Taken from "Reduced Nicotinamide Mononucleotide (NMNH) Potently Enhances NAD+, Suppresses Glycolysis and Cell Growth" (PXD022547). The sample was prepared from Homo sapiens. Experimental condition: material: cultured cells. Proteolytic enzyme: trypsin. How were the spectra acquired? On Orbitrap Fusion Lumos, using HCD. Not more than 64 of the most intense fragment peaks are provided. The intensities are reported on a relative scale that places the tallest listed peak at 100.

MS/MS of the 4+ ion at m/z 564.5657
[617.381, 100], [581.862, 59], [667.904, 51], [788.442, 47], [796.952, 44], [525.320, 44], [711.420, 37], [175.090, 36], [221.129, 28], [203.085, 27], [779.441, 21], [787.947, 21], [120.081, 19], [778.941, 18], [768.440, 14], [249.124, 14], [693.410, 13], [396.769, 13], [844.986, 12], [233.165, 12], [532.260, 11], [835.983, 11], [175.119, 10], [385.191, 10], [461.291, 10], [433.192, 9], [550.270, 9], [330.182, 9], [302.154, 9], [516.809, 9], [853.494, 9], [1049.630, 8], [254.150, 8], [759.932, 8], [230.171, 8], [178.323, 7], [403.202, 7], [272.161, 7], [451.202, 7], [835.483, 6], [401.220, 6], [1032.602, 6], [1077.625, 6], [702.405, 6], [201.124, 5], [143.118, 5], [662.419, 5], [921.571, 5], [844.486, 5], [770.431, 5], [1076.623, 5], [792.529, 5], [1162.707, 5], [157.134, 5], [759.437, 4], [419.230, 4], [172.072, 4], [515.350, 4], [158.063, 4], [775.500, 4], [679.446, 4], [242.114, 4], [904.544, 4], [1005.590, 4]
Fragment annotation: 120.081 (immonium F); 172.072 (GN internal); 175.090 (a2); 175.119 (y1); 201.124 (VT internal); 203.085 (b2); 221.129 (TF-CO internal); 230.171 (cleaved tag); 249.124 (TF internal); 254.150 (AVT-H2O internal); 272.161 (AVT internal); 302.154 (b3); 385.191 (b4-H2O); 396.769 (y4++); 403.202 (b4); 419.230 (AVTF internal); 461.291 (y5++); 515.350 (y2-NH3); 516.809 (y6-NH3++); 525.320 (y6++); 532.260 (b5-H2O); 550.270 (b5); 581.862 (y7++); 617.381 (y8++); 662.419 (y3-NH3); 667.904 (y9++); 679.446 (y3); 711.420 (y10++); 759.437 (y11-H2O++); 759.932 (y11-NH3++); 768.440 (y11++); 775.500 (y4-NH3); 787.947 (y12-H2O++); 788.442 (y12-NH3++); 792.529 (y4); 796.952 (y12++); 844.486 (y13-H2O++); 844.986 (y13-NH3++); 853.494 (y13++); 904.544 (y5-NH3); 921.571 (y5); 1032.602 (y6-NH3); 1049.630 (y6); 1162.707 (y7)
Candidate peptides: {"MAVTFIGNSTAIQELFK(tmt)R": "secure"}
Modified residues: a TMT 6/10/11-plex tag on K17
Elemental formula: C99[13C]4H168N25[15N]O28S
Precursor mass error: -0.4 ppm
From protein: Tubulin beta chain (TUBB, P07437)
Residues: 363-380
Protein's organism: Homo sapiens
Neutral mass: 2254.234 Da